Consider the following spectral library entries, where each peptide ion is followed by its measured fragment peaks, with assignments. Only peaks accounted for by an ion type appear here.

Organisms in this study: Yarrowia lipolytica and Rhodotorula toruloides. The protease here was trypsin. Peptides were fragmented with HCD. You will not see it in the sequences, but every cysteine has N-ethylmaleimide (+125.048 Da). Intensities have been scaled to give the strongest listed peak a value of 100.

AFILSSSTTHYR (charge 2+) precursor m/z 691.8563
(110.071; 5) (H immonium)
(120.080; 12) (F immonium)
(136.074; 7) (Y immonium)
(175.118; 8) (y1)
(191.117; 24) (a2)
(199.179; 5) (int. IL-CO)
(201.122; 5) (int. LS)
(219.112; 45) (b2)
(227.176; 4) (int. IL)
(233.164; 4) (int. FI-CO)
(261.158; 3) (int. FI)
(332.196; 41) (b3)
(338.181; 5) (y2)
(445.282; 6) (b4)
(469.719; 6) (y8++)
(475.243; 8) (y3)
(526.261; 22) (y9++)
(573.797; 3) (y10-H2O++)
(582.803; 20) (y10++)
(677.342; 8) (y5)
(682.846; 7) (p-H2O++)
(764.367; 21) (y6)
(851.399; 38) (y7)
(920.427; 7) (y8-H2O)
(938.431; 100) (y8)
(1051.515; 70) (y9)
(1164.596; 16) (y10)
Reliability: 99%